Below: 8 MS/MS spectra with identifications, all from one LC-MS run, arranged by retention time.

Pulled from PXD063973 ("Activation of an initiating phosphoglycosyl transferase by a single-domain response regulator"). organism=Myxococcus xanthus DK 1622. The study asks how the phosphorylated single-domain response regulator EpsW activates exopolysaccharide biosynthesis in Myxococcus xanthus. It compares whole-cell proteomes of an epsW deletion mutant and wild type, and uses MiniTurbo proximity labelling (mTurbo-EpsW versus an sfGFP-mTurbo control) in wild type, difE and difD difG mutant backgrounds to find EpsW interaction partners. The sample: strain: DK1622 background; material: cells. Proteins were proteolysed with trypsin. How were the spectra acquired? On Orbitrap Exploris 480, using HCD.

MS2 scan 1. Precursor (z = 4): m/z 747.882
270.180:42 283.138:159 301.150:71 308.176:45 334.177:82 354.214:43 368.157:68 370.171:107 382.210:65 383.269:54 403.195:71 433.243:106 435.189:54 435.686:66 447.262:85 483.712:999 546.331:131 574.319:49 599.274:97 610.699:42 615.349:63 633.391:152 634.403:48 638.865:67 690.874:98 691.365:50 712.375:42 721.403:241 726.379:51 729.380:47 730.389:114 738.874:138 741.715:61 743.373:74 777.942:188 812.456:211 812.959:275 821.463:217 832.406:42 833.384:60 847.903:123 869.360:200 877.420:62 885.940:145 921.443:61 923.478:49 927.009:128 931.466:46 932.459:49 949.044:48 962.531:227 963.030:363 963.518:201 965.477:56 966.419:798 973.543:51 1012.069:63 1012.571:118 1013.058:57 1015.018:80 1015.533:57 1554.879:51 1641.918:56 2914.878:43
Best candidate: VLLAHVPGHPSSVFISPGGAVPPSTESPHD
ID confidence: probable
Alternative assignments: -
Explained intensity: 63%; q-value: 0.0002; From protein: Response regulator (MXAN_4260, Q1D4I8); Position in protein: 108-137; Residues the ladder does not order: V1-V13, P17-G19, P23-S27, P28-D30
Fragment annotation:
270.180 42 n/a
283.138 159 int. PGGA
301.150 71 n/a
308.176 45 n/a
334.177 82 int. SVF
354.214 43 n/a
368.157 68 y3
370.171 107 n/a
382.210 65 int. PGGAV
383.269 54 n/a
403.195 71 n/a
433.243 106 n/a
435.189 54 y8++
435.686 66 n/a
447.262 85 int. SVFI
483.712 999 y9++
546.331 131 n/a
574.319 49 n/a
599.274 97 n/a
610.699 42 n/a
615.349 63 n/a
633.391 152 n/a
634.403 48 n/a
638.865 67 b13-H2O++
690.874 98 n/a
691.365 50 n/a
712.375 42 n/a
721.403 241 b14++
726.379 51 n/a
729.380 47 n/a
730.389 114 n/a
738.874 138 n/a
741.715 61 n/a
743.373 74 precursor-H2O++++
777.942 188 b15++
812.456 211 b16-H2O++
812.959 275 b16-H2O++ isotope
821.463 217 b16++
832.406 42 n/a
833.384 60 n/a
847.903 123 y17++
869.360 200 y8
877.420 62 n/a
885.940 145 n/a
921.443 61 n/a
923.478 49 n/a
927.009 128 b19++
931.466 46 n/a
932.459 49 n/a
949.044 48 n/a
962.531 227 b20++
963.030 363 b20++ isotope
963.518 201 n/a
965.477 56 n/a
966.419 798 y9
973.543 51 n/a
1012.069 63 b21++
1012.571 118 b21++ isotope
1013.058 57 n/a
1015.018 80 n/a
1015.533 57 n/a
1554.879 51 b15
1641.918 56 b16
2914.878 43 n/a

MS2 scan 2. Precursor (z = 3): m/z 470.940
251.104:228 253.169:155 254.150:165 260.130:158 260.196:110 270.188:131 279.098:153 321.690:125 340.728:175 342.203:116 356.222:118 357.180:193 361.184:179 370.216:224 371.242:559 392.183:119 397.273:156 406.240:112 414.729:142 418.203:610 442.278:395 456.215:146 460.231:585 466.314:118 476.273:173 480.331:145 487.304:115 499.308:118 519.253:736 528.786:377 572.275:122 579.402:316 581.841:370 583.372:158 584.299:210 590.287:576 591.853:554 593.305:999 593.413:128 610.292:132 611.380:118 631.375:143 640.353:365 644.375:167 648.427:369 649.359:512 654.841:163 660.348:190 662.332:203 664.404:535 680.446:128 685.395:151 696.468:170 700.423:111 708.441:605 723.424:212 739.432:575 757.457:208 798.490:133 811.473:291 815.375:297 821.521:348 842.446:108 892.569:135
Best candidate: LDLRPLLATGGER
ID confidence: secure
Alternative assignments: -
Explained intensity: 32%; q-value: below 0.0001; From protein: Helicase HerA central domain-containing protein (MXAN_1591, Q1DBY0); Position in protein: 954-966; Residues the ladder does not order: R4-L6, G11-R13
Fragment annotation:
251.104 228 n/a
253.169 155 n/a
254.150 165 n/a
260.130 158 y5++
260.196 110 n/a
270.188 131 n/a
279.098 153 n/a
321.690 125 n/a
340.728 175 n/a
342.203 116 b3
356.222 118 n/a
357.180 193 n/a
361.184 179 y3
370.216 224 n/a
371.242 559 n/a
392.183 119 n/a
397.273 156 n/a
406.240 112 n/a
414.729 142 n/a
418.203 610 y4
442.278 395 n/a
456.215 146 n/a
460.231 585 n/a
466.314 118 n/a
476.273 173 n/a
480.331 145 int. LRPL
487.304 115 n/a
499.308 118 n/a
519.253 736 y5
528.786 377 n/a
572.275 122 y6-H2O
579.402 316 n/a
581.841 370 n/a
583.372 158 n/a
584.299 210 n/a
590.287 576 y6
591.853 554 y11++
593.305 999 n/a
593.413 128 n/a
610.292 132 n/a
611.380 118 n/a
631.375 143 n/a
640.353 365 y12-H2O++
644.375 167 n/a
648.427 369 n/a
649.359 512 y12++
654.841 163 n/a
660.348 190 n/a
662.332 203 n/a
664.404 535 n/a
680.446 128 a6
685.395 151 n/a
696.468 170 n/a
700.423 111 n/a
708.441 605 b6
723.424 212 n/a
739.432 575 n/a
757.457 208 n/a
798.490 133 n/a
811.473 291 n/a
815.375 297 n/a
821.521 348 b7
842.446 108 n/a
892.569 135 b8

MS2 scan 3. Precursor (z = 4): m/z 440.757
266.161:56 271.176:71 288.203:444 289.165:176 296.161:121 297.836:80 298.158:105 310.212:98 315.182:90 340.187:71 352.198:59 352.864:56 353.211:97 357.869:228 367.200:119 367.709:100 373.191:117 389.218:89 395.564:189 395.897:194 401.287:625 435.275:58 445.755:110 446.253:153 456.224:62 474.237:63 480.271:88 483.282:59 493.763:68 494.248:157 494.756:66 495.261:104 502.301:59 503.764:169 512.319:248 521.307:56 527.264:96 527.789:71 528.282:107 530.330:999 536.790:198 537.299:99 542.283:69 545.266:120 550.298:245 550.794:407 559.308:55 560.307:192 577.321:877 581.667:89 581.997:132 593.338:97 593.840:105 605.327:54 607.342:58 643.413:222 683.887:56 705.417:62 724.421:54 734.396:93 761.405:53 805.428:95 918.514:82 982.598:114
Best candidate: QALAEHKPELLELLR
ID confidence: probable
Alternative assignments: -
Explained intensity: 45%; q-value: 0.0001; From protein: Non-ribosomal peptide synthetase (MXAN_4296, Q1D4F2); Position in protein: 39-53; Residues the ladder does not order: Q1-L3, A4-K7, P8-L10, L14-R15
Fragment annotation:
266.161 56 int. HK
271.176 71 y2-NH3
288.203 444 y2
289.165 176 n/a
296.161 121 b3-NH3
297.836 80 n/a
298.158 105 n/a
310.212 98 n/a
315.182 90 n/a
340.187 71 int. PEL
352.198 59 n/a
352.864 56 n/a
353.211 97 n/a
357.869 228 n/a
367.200 119 b4-NH3
367.709 100 n/a
373.191 117 n/a
389.218 89 n/a
395.564 189 n/a
395.897 194 n/a
401.287 625 y3
435.275 58 n/a
445.755 110 n/a
446.253 153 n/a
456.224 62 n/a
474.237 63 n/a
480.271 88 n/a
483.282 59 y12+++
493.763 68 b9-H2O++
494.248 157 b9-NH3++
494.756 66 n/a
495.261 104 b5-H2O
502.301 59 n/a
503.764 169 n/a
512.319 248 y4-H2O
521.307 56 n/a
527.264 96 n/a
527.789 71 n/a
528.282 107 n/a
530.330 999 y4
536.790 198 n/a
537.299 99 n/a
542.283 69 n/a
545.266 120 n/a
550.298 245 b10-H2O++
550.794 407 b10-NH3++
559.308 55 b10++
560.307 192 n/a
577.321 877 n/a
581.667 89 n/a
581.997 132 n/a
593.338 97 n/a
593.840 105 n/a
605.327 54 n/a
607.342 58 b11-NH3++
643.413 222 y5
683.887 56 n/a
705.417 62 n/a
724.421 54 y12++
734.396 93 n/a
761.405 53 b7-NH3
805.428 95 n/a
918.514 82 n/a
982.598 114 y8

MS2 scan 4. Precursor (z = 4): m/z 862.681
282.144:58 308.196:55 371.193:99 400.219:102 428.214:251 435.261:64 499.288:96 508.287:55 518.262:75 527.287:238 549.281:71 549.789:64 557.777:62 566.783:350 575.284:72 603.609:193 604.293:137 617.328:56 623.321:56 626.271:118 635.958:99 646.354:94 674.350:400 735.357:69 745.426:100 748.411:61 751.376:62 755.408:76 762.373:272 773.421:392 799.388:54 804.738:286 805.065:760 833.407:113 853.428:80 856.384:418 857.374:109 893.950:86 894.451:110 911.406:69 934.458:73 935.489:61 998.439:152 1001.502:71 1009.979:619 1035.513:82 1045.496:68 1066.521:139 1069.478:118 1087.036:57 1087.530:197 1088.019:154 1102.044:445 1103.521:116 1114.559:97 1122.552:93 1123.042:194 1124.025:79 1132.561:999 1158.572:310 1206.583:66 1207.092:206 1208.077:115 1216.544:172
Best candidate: YDDAKGGDQYVRDDLPPLIAIPTTAGTGSEVGR
ID confidence: probable
Alternative assignments: -
Explained intensity: 54%; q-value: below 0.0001; From protein: Alcohol dehydrogenase, iron-containing (MXAN_5629, Q1D0Q5); Position in protein: 129-161; Residues the ladder does not order: Y1-L15, G26-R33
Fragment annotation:
282.144 58 n/a
308.196 55 int. LPP
371.193 99 int. PTTA
400.219 102 n/a
428.214 251 int. PTTAG
435.261 64 n/a
499.288 96 n/a
508.287 55 n/a
518.262 75 y11++
527.287 238 n/a
549.281 71 n/a
549.789 64 n/a
557.777 62 y12-H2O++
566.783 350 y12++
575.284 72 n/a
603.609 193 b16+++
604.293 137 n/a
617.328 56 n/a
623.321 56 y13++
626.271 118 n/a
635.958 99 b17+++
646.354 94 n/a
674.350 400 n/a
735.357 69 n/a
745.426 100 n/a
748.411 61 n/a
751.376 62 n/a
755.408 76 n/a
762.373 272 y8
773.421 392 n/a
799.388 54 n/a
804.738 286 n/a
805.065 760 b22+++
833.407 113 y9
853.428 80 n/a
856.384 418 b15++
857.374 109 n/a
893.950 86 n/a
894.451 110 n/a
911.406 69 n/a
934.458 73 y10
935.489 61 n/a
998.439 152 n/a
1001.502 71 n/a
1009.979 619 b18++
1035.513 82 y11
1045.496 68 n/a
1066.521 139 b19++
1069.478 118 n/a
1087.036 57 n/a
1087.530 197 n/a
1088.019 154 n/a
1102.044 445 b20++
1103.521 116 n/a
1114.559 97 y12-H2O
1122.552 93 n/a
1123.042 194 n/a
1124.025 79 n/a
1132.561 999 y12
1158.572 310 b21++
1206.583 66 n/a
1207.092 206 b22++
1208.077 115 n/a
1216.544 172 n/a
Likely interfering peptide: TAPAAGDDVPVKFVFASC[Carbamidomethyl]QDYIGR (3+, m/z 862.09): 508.287: y4 | 751.376: y6 | 911.406: y7 | 998.439: y8 | 1069.478: y9 | 1216.544: y10

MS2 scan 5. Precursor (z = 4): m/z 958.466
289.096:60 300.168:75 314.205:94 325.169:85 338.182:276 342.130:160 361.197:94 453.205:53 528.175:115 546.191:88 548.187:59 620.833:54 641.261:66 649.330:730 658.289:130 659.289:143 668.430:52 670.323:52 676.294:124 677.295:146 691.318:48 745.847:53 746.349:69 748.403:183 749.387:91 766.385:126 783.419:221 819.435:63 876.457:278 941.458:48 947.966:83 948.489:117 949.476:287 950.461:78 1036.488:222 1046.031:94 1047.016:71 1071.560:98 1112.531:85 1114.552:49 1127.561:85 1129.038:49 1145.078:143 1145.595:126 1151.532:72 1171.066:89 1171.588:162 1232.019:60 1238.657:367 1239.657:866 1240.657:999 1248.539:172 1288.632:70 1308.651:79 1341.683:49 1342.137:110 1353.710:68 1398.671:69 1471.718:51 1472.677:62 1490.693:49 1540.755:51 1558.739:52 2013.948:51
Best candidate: LGWNAQLPPTERPAYAEPVYSPDELC[Carbamidomethyl]GAVPVDYR
ID confidence: probable
Alternative assignments: -
Explained intensity: 34%; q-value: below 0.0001; From protein: Acetyl-CoA carboxylase carboxyltransferase (accB, Q1DG59); Position in protein: 265-298; Residues the ladder does not order: L1-Q6, P8-E17, P18-V19, P22-L25, P30-V31, Y33-R34
Fragment annotation:
289.096 60 int. C[Carbamidomethyl]GA
300.168 75 n/a
314.205 94 n/a
325.169 85 y5++
338.182 276 y2
342.130 160 int. PDE
361.197 94 n/a
453.205 53 y3
528.175 115 n/a
546.191 88 n/a
548.187 59 n/a
620.833 54 n/a
641.261 66 n/a
649.330 730 y5
658.289 130 n/a
659.289 143 n/a
668.430 52 n/a
670.323 52 b6
676.294 124 n/a
677.295 146 n/a
691.318 48 n/a
745.847 53 y13++
746.349 69 y13++ isotope
748.403 183 y6
749.387 91 n/a
766.385 126 b7-NH3
783.419 221 b7
819.435 63 y7
876.457 278 y8
941.458 48 n/a
947.966 83 b17++
948.489 117 n/a
949.476 287 n/a
950.461 78 n/a
1036.488 222 y9
1046.031 94 b19++
1047.016 71 n/a
1071.560 98 n/a
1112.531 85 n/a
1114.552 49 n/a
1127.561 85 b20++
1129.038 49 n/a
1145.078 143 n/a
1145.595 126 n/a
1151.532 72 n/a
1171.066 89 b21++
1171.588 162 n/a
1232.019 60 n/a
1238.657 367 n/a
1239.657 866 n/a
1240.657 999 n/a
1248.539 172 n/a
1288.632 70 n/a
1308.651 79 n/a
1341.683 49 n/a
1342.137 110 n/a
1353.710 68 n/a
1398.671 69 n/a
1471.718 51 n/a
1472.677 62 y13-H2O
1490.693 49 y13
1540.755 51 n/a
1558.739 52 n/a
2013.948 51 n/a

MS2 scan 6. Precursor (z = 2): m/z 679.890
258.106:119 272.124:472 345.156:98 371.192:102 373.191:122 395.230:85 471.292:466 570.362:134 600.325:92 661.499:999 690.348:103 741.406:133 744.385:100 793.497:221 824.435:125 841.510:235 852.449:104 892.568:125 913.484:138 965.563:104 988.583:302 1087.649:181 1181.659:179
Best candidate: DGVVFSALVPNLK
ID confidence: probable
Alternative assignments: -
Explained intensity: 40%; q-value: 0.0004; From protein: Hydroxymethylglutaryl-CoA lyase (MXAN_3753, Q1D5Y8); Position in protein: 88-100; Residues the ladder does not order: D1-V3, S6-L8, P10-K13
Fragment annotation:
258.106 119 n/a
272.124 472 b3
345.156 98 n/a
371.192 102 b4
373.191 122 n/a
395.230 85 n/a
471.292 466 y4
570.362 134 y5
600.325 92 n/a
661.499 999 n/a
690.348 103 n/a
741.406 133 n/a
744.385 100 n/a
793.497 221 n/a
824.435 125 n/a
841.510 235 y8
852.449 104 n/a
892.568 125 n/a
913.484 138 n/a
965.563 104 n/a
988.583 302 y9
1087.649 181 y10
1181.659 179 n/a

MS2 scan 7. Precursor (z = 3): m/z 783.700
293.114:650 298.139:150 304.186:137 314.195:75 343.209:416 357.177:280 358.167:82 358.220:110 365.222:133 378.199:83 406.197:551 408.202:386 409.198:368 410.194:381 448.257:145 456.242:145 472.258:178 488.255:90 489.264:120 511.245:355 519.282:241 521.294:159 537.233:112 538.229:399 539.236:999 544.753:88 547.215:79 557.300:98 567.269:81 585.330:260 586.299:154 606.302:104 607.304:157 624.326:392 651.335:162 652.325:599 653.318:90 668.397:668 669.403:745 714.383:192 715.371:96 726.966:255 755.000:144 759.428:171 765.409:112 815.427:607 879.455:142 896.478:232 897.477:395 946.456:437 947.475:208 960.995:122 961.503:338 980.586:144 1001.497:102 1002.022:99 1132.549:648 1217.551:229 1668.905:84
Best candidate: DTVC[Carbamidomethyl]AGDTLGNIWMTEIEPAR
ID confidence: probable
Alternative assignments: -
Explained intensity: 21%; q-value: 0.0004; From protein: WD domain, G-beta repeat protein (MXAN_4130, Q1D4W8); Position in protein: 1082-1102; Residues the ladder does not order: D1-A5, G6-I12, P19-R21
Fragment annotation:
293.114 650 n/a
298.139 150 b3-H2O
304.186 137 n/a
314.195 75 n/a
343.209 416 y3
357.177 280 n/a
358.167 82 n/a
358.220 110 n/a
365.222 133 n/a
378.199 83 n/a
406.197 551 n/a
408.202 386 n/a
409.198 368 n/a
410.194 381 n/a
448.257 145 n/a
456.242 145 n/a
472.258 178 y4
488.255 90 n/a
489.264 120 n/a
511.245 355 n/a
519.282 241 n/a
521.294 159 n/a
537.233 112 n/a
538.229 399 n/a
539.236 999 n/a
544.753 88 n/a
547.215 79 b5
557.300 98 n/a
567.269 81 n/a
585.330 260 y5
586.299 154 n/a
606.302 104 n/a
607.304 157 n/a
624.326 392 n/a
651.335 162 n/a
652.325 599 n/a
653.318 90 n/a
668.397 668 n/a
669.403 745 n/a
714.383 192 y6
715.371 96 n/a
726.966 255 n/a
755.000 144 n/a
759.428 171 n/a
765.409 112 n/a
815.427 607 y7
879.455 142 n/a
896.478 232 n/a
897.477 395 n/a
946.456 437 y8
947.475 208 n/a
960.995 122 n/a
961.503 338 n/a
980.586 144 n/a
1001.497 102 n/a
1002.022 99 n/a
1132.549 648 y9
1217.551 229 b12
1668.905 84 n/a

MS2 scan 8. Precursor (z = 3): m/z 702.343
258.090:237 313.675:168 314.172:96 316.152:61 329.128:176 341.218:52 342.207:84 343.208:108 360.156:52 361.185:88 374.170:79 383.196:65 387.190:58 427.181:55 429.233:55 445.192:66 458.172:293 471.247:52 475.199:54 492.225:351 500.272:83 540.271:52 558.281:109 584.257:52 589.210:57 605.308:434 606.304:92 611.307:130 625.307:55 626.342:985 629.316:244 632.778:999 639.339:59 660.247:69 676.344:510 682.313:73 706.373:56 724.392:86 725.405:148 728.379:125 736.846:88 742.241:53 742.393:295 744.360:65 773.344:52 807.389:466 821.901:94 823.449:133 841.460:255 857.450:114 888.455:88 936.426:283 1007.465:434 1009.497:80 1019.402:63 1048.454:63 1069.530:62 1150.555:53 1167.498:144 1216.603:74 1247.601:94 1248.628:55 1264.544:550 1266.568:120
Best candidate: ALSEVELVPC[Carbamidomethyl]AEMALMDAR
ID confidence: secure
Alternative assignments: -
Explained intensity: 65%; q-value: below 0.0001; From protein: Uncharacterized protein (MXAN_6649, Q1CXV7); Position in protein: 10-28; Residues the ladder does not order: A1-V5, D17-R19
Fragment annotation:
258.090 237 int. PC[Carbamidomethyl]
313.675 168 n/a
314.172 96 n/a
316.152 61 int. SEV
329.128 176 int. PC[Carbamidomethyl]A
341.218 52 n/a
342.207 84 n/a
343.208 108 n/a
360.156 52 n/a
361.185 88 y3
374.170 79 n/a
383.196 65 b4-H2O
387.190 58 n/a
427.181 55 n/a
429.233 55 int. LSEV
445.192 66 int. SEVE
458.172 293 int. PC[Carbamidomethyl]AE
471.247 52 int. EVEL
475.199 54 y4-NH3
492.225 351 y4
500.272 83 b5
540.271 52 n/a
558.281 109 n/a
584.257 52 y10++
589.210 57 int. PC[Carbamidomethyl]AEM
605.308 434 y5
606.304 92 n/a
611.307 130 b6-H2O
625.307 55 n/a
626.342 985 n/a
629.316 244 b6
632.778 999 y11++
639.339 59 n/a
660.247 69 int. PC[Carbamidomethyl]AEMA
676.344 510 y6
682.313 73 y12++
706.373 56 n/a
724.392 86 b7-H2O
725.405 148 n/a
728.379 125 n/a
736.846 88 n/a
742.241 53 n/a
742.393 295 b7
744.360 65 n/a
773.344 52 n/a
807.389 466 y7
821.901 94 n/a
823.449 133 b8-H2O
841.460 255 b8
857.450 114 n/a
888.455 88 n/a
936.426 283 y8
1007.465 434 y9
1009.497 80 n/a
1019.402 63 n/a
1048.454 63 n/a
1069.530 62 n/a
1150.555 53 n/a
1167.498 144 y10
1216.603 74 n/a
1247.601 94 n/a
1248.628 55 n/a
1264.544 550 y11
1266.568 120 n/a
Likely interfering peptide: NKQPFELPDFYVPWPAR (3+, m/z 702.03): 343.208: y3 | 626.342: y5 | 725.405: y6 | 857.450: b7 | 1069.530: b9 | 1216.603: b10